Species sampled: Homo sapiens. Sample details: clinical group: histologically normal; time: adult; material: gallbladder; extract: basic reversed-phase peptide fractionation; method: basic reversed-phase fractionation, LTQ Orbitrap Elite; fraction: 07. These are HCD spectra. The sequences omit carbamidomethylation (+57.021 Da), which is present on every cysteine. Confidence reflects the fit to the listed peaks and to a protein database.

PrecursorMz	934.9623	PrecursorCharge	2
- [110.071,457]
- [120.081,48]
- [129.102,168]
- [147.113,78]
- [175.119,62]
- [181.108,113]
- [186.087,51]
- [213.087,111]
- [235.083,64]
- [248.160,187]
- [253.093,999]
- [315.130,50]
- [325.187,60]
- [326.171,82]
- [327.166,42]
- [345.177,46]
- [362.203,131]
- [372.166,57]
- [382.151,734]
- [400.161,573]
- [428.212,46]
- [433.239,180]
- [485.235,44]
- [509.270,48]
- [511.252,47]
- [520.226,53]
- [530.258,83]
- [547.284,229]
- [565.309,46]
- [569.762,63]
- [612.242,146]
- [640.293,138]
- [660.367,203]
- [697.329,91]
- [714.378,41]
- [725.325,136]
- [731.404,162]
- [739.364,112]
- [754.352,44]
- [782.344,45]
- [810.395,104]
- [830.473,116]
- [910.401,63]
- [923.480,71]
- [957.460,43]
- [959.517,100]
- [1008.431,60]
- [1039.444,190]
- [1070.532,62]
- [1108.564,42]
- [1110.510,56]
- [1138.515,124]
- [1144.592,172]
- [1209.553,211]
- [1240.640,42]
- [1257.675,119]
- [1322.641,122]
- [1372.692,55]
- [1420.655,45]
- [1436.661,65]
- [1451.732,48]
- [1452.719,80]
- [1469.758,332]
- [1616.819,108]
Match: HDFPDLGQEVALNANTK, probability 99%
Mods: none | Chemical formula: C81H125N23O28 | Calculated mass: 1867.9064 Da | Precursor error: +1.9 ppm | Explained intensity: 87% | Cleavages seen: 15 of 16 | Organism: Homo sapiens
Fragment assignments:
  110.071 immonium H
  120.081 immonium F
  129.102 y1-18
  147.113 y1
  186.087 GQ internal
  213.087 PD internal
  235.083 b2-18
  248.160 y2
  253.093 b2
  315.130 GQE internal
  326.171 PDL internal
  345.177 y3-17
  362.203 y3
  372.166 a3
  382.151 b3-18
  400.161 b3
  428.212 LGQE internal
  433.239 y4
  511.252 PDLGQ internal
  520.226 b9(2+)
  530.258 y5-17
  547.284 y5
  569.762 b10(2+)
  612.242 b5
  640.293 PDLGQE internal
  660.367 y6
  697.329 a6
  714.378 y7-17
  725.325 b6
  731.404 y7
  754.352 a7
  782.344 b7
  830.473 y8
  910.401 b8
  959.517 y9
  1039.444 b9
  1138.515 b10
  1144.592 y11
  1209.553 b11
  1240.640 y12-17
  1257.675 y12
  1322.641 b12
  1372.692 y13
  1451.732 y14-18
  1452.719 y14-17
  1469.758 y14
  1616.819 y15